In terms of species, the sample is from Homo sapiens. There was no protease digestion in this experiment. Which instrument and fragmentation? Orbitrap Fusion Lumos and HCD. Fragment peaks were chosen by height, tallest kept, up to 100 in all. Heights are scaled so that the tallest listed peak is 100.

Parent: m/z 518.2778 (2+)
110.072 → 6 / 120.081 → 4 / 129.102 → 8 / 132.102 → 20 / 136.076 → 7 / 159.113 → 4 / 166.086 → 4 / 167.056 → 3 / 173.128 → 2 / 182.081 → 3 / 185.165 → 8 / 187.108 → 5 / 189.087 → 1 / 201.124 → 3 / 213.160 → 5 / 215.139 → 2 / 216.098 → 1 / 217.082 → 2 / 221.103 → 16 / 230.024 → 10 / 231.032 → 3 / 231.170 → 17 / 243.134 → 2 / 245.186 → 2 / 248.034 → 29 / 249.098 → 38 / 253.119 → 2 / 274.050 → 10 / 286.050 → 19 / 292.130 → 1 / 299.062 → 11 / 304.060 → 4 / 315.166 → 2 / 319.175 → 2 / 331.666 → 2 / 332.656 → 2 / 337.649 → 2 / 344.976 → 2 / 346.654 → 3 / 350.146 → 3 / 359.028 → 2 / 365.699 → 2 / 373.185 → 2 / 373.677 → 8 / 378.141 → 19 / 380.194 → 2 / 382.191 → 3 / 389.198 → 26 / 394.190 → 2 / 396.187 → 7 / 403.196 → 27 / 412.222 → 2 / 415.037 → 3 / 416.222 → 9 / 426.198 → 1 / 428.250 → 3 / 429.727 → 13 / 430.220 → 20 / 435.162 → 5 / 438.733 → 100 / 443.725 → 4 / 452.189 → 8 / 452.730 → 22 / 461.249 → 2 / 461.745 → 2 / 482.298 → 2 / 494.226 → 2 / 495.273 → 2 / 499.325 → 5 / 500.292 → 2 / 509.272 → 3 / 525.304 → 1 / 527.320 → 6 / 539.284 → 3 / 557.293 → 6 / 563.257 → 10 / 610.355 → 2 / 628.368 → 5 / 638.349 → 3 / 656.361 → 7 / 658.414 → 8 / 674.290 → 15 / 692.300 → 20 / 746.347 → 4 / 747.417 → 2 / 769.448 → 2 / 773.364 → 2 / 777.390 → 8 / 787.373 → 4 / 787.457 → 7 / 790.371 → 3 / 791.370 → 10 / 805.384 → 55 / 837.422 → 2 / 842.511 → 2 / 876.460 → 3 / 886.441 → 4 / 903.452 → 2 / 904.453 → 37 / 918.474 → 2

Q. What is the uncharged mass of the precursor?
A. (m/z − 1.00728) × 2 = 1034.541 Da.

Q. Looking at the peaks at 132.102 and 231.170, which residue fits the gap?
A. The gap comes to 99.068. The residue that fits is valine (V), residue mass 99.068.

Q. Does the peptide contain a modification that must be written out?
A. Yes; cyclisation to pyroglutamate on the N-terminus.

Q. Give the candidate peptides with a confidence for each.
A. [Gln->pyro-Glu]-QHEGKELVI
P(correct): 0.99

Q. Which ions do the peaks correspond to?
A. 805.384 = b7, 249.098 = b2, 904.453 = b8, 403.196 = b7++, 452.730 = b8++, 692.300 = b6, 132.102 = y1, 378.141 = b3, 231.170 = y2, 221.103 = a2, 674.290 = b6-H2O, 563.257 = b5, 658.414 = y6, 777.390 = a7, 787.457 = y7, 110.072 = imm(H), 213.160 = y2-H2O, 435.162 = b4, 787.373 = b7-H2O, 443.725 = b8-H2O++, 886.441 = b8-H2O, 876.460 = a8, 350.146 = a3, 509.272 = precursor-H2O++, 428.250 = GKEL internal, 346.654 = b6++, 337.649 = b6-H2O++, 243.134 = EL internal, 769.448 = y7-H2O, 394.190 = b7-H2O++, 215.139 = EL-CO internal, 315.166 = EGK internal